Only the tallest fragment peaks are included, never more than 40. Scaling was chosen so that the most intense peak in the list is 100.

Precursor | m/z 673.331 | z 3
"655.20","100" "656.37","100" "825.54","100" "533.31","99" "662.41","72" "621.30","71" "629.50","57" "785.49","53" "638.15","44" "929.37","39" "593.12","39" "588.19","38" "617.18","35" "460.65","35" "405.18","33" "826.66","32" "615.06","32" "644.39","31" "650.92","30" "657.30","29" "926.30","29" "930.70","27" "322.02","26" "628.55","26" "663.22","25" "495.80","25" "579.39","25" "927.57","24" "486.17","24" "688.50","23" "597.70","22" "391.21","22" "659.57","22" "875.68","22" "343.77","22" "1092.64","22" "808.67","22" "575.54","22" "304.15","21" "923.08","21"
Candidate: TTRTPEVSGYTYEKTER (99%)
Modifications: none; Elemental formula: C86H136N24O32; Monoisotopic mass: 2016.9752 Da; Bonds covered: 9 of 16; Protein match: Microtubule-associated protein 1B (Map1b, P14873); Protein positions: 1959-1975
Peak labels: 304.15 = y2, 405.18 = y3, 533.31 = y4, 662.41 = y5, 825.54 = y6, 926.30 = y7, 617.18 = y10^2+, 343.77 = b6^2+, 785.49 = b7, 929.37 = b9, 1092.64 = b10, 597.70 = b11^2+, 663.22 = y5 13C, 826.66 = y6 13C

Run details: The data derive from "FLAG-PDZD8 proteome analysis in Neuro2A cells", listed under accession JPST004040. organism=Mus musculus. Recorded for this sample: strain: Neuro2A; material: cells; extract: anti-FLAG immunoprecipitate, SDS-PAGE gel. The enzyme used for digestion was trypsin. Instrument of acquisition: LTQ Orbitrap. Fragment m/z values are accurate only to about 0.5.